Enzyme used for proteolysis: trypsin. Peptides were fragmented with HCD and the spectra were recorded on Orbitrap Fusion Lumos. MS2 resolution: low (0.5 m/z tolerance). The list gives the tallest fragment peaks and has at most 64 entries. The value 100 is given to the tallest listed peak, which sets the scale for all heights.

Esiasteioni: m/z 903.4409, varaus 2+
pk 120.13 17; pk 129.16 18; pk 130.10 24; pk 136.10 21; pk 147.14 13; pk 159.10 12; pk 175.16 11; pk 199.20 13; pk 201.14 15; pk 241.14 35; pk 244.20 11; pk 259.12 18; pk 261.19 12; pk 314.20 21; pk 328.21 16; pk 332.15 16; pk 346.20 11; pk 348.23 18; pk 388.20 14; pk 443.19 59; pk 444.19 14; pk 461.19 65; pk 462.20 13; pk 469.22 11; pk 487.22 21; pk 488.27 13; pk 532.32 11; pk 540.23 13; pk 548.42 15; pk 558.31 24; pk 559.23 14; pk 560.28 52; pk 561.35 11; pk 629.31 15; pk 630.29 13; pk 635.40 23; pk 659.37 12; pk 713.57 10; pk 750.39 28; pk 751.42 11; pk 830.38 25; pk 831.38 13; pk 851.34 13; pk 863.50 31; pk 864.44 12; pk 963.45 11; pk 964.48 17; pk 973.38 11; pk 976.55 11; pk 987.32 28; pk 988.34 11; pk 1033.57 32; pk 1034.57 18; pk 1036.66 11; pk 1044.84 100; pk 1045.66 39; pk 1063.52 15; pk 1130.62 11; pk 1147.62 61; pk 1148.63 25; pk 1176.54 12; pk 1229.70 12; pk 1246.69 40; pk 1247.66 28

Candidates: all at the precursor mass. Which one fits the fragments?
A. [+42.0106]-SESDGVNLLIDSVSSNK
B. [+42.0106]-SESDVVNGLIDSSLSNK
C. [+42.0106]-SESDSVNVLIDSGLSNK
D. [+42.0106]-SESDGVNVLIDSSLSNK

B: [+42.0106]-SESDVVNGLIDSSLSNK.

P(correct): 95%
Also possible: [+42.0106]-SESDVVNGLIDSLSSNK (5%)
Matched peaks (best match): 129.16: y1-H2O | 130.10: b1 | 147.14: y1 | 241.14: b2-H2O | 244.20: y2-NH3 | 259.12: b2 | 261.19: y2 | 328.21: b3-H2O | 346.20: b3 | 348.23: y3 | 443.19: b4-H2O | 444.19: b4-H2O isotope | 461.19: b4 | 462.20: b4 isotope | 532.32: a5 | 548.42: y5 | 560.28: b5 | 561.35: b5 isotope | 635.40: y6 | 659.37: b6 | 750.39: y7 | 751.42: y7 isotope | 830.38: b8 | 831.38: b8 isotope | 863.50: y8 | 864.44: y8 isotope | 976.55: y9 | 1033.57: y10 | 1034.57: y10 isotope | 1130.62: y11-NH3 | 1147.62: y11 | 1148.63: y11 isotope | 1229.70: y12-NH3 | 1246.69: y12 | 1247.66: y12 isotope